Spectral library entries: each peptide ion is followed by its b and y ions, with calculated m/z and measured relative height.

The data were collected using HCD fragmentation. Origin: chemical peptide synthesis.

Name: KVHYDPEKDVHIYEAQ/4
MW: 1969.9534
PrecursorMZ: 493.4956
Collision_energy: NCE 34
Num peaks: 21
147.076 46 y1
218.114 7 y2
228.171 5 b2
322.164 16 b5^2
365.230 16 b3
370.690 3 b6^2
435.211 15 b7^2
450.226 27 b11^3
487.921 15 b12^3
528.293 7 b4
542.275 14 b13^3
556.772 16 b9^2
585.290 16 b14^3
608.969 4 b15^3
643.320 61 b5
674.836 100 b11^2
731.378 30 b12^2
812.910 4 b13^2
869.415 4 b7
877.431 4 b14^2
1112.537 3 b9

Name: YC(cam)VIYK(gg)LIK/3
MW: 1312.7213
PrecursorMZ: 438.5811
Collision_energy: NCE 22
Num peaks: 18
147.113 100 y1
187.144 15 y3^2
260.197 80 y2
308.213 12 y4^2
324.101 69 b2
373.281 71 y3
389.745 33 y5^2
423.170 68 b3
446.287 17 y6^2
471.231 12 b6^2
495.821 33 y7^2
536.254 59 b4
575.836 29 y8^2
615.419 59 y4
699.317 29 b5
778.482 68 y5
891.566 12 y6
1054.539 16 b7

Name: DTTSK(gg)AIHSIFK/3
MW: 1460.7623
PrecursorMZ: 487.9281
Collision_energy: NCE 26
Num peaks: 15
147.113 4 y1
217.082 17 b2
294.181 5 y2
316.182 3 y5^2
372.724 1 y6^2
407.265 1 y3
408.242 3 y7^2
494.297 6 y4
529.311 12 y8^2
572.827 40 y9^2
623.351 100 y10^2
631.356 7 y5
673.875 7 y11^2
744.440 2 y6
815.477 4 y7

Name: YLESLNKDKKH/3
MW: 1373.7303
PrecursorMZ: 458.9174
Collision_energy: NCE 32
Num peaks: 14
156.077 100 y1
277.155 11 b2
284.172 5 y2
385.219 6 y6^2
412.267 8 y3
441.761 5 y7^2
485.277 25 y8^2
527.294 9 y4
549.799 36 y9^2
606.341 28 y10^2
655.389 6 y5
769.432 12 y6
882.516 3 y7
969.548 6 y8

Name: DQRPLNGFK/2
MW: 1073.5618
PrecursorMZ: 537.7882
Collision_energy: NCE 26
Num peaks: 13
147.113 7 y1
244.093 1 b2
294.181 2 y2
351.203 1 y3
391.201 1 b7^2
400.194 3 b3
480.275 100 y8^2
610.331 1 b5
675.382 4 y6
724.374 2 b6
781.395 6 b7
831.484 1 y7
928.464 9 b8

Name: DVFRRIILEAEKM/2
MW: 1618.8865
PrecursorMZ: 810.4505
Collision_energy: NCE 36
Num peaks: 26
150.058 4 y1
215.103 7 b2
278.153 54 y2
362.171 1 b3
394.232 3 b6^2
407.196 7 y3
450.774 6 b7^2
478.233 12 y4
507.316 6 b8^2
518.272 6 b4
571.838 51 b9^2
607.276 4 y5
629.869 3 y10^2
671.878 45 b11^2
674.373 3 b5
703.403 5 y11^2
720.360 5 y6
735.925 100 b12^2
752.937 70 y12^2
787.457 3 b6
833.444 2 y7
900.541 2 b7
946.528 2 y8
1013.625 2 b8
1102.629 3 y9
1142.668 2 b9

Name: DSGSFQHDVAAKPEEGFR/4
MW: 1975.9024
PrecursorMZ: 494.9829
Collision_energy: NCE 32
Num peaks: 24
175.119 4 y1
203.066 17 b2
367.677 45 y6^2
379.209 9 y3
431.725 7 y7^2
452.562 8 y12^3
467.243 2 y8^2
502.762 10 y9^2
508.251 15 y4
544.271 8 y14^3
552.296 9 y10^2
573.281 12 y15^3
592.288 22 y16^3
609.809 13 y11^2
621.299 4 y17^3
637.294 15 y5
678.339 19 y12^2
734.347 100 y6
742.368 4 y13^2
815.902 2 y14^2
862.442 5 y7
933.479 5 y8
1004.516 5 y9
1103.584 3 y10

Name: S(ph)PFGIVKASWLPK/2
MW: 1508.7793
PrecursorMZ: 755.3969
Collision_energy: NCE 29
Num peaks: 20
147.113 9 y1
244.166 100 y2
357.250 7 y3
412.127 8 b3
469.148 4 b4
521.326 2 y9^2
543.329 3 y4
549.837 16 y10^2
582.232 4 b5
623.371 30 y11^2
630.361 5 y5
671.898 60 y12^2
701.398 10 y6
829.493 16 y7
928.561 23 y8
1041.646 6 y9
1098.667 38 y10
1153.544 2 b10
1245.735 4 y11
1266.628 19 b11

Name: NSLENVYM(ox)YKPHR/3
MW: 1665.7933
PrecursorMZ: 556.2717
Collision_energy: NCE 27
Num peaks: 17
175.119 6 y1
202.082 24 b2
315.166 15 b3
409.231 25 y3
424.216 3 y6^2
444.209 3 b4
505.747 27 y7^2
537.326 4 y4
555.282 15 y8^2
612.303 51 y9^2
657.320 1 b6
676.824 100 y10^2
700.389 6 y5
733.366 75 y11^2
776.882 17 y12^2
847.424 4 y6
1010.488 8 y7

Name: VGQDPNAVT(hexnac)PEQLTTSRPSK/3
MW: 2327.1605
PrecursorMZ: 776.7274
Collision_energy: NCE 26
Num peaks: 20
157.097 7 b2
285.156 25 b3
331.198 2 y3
400.183 65 b4
497.235 5 b5
611.278 2 b6
622.336 6 y11^2
682.315 11 b7
774.399 13 y12^2
781.384 13 b8
823.933 11 y13^2
859.452 5 y14^2
889.510 2 y8
916.473 3 y15^2
965.000 100 y16^2
1017.569 2 y9
1022.513 30 y17^2
1086.543 2 y18^2
1115.053 7 y19^2
1243.664 12 y11